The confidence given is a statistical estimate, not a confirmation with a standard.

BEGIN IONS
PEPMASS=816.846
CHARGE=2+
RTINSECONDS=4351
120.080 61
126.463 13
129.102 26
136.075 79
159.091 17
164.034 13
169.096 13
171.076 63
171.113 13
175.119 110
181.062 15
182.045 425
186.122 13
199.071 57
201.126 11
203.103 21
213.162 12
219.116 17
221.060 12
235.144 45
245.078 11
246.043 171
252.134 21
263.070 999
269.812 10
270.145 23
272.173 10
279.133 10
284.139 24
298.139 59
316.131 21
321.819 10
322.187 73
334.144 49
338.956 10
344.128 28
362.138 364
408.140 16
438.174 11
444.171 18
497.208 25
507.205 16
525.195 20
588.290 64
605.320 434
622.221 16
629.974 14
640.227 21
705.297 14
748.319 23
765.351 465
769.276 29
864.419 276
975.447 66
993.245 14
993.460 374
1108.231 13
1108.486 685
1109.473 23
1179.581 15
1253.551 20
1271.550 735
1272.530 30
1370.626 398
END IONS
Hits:
- DM(+15.99)VYDEVC(+57.02)PWFR, 99%
Modifications: oxidation on M2 and carbamidomethylation on C8 | Chemical formula: C73H101N17O22S2 | Theoretical neutral mass: 1631.6749 Da | Bond coverage: 9 of 11 | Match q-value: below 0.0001 | Measured neutral mass: 1631.677 Da | Order not fixed by the main ion series: D1-M2, P9-W10
Assigned peaks:
- b_2, 263.07
- y_9, 1271.55
- y_8, 1108.49
- y_5, 765.35
- y_4, 605.32
- y_10, 1370.63
- y_7, 993.46
- b_3, 362.14
- y_6, 864.42
- y_1, 175.12
- Y immonium, 136.08
- y_2, 322.19
- y_7-H2O, 975.45
- y_4-NH3, 588.29
- F immonium, 120.08
- b_3-CH4SO, 298.14
- b_2-CH4SO, 199.07
- a_3, 334.14
- b_6, 769.28
- b_3-H2O, 344.13
- internal PW, 284.14
- y_5-NH3, 748.32
- b_5, 640.23
- y_9-H2O, 1253.55
- internal C(+57.02)PW, 444.17
- W immonium, 159.09
- internal YDE, 408.14
- internal VYDE, 507.21
- b_5-H2O, 622.22
- internal DE, 245.08

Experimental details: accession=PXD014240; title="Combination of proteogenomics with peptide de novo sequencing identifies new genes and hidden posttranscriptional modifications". Source species: Sordaria macrospora. Recorded for this sample: strain: R19027 (wild type); genotype: wild type; genome: PRJNA391581; material: mycelium; time: 7 days; medium: BMM liquid medium; method: trypsin digestion, pH 8. The protease used was trypsin.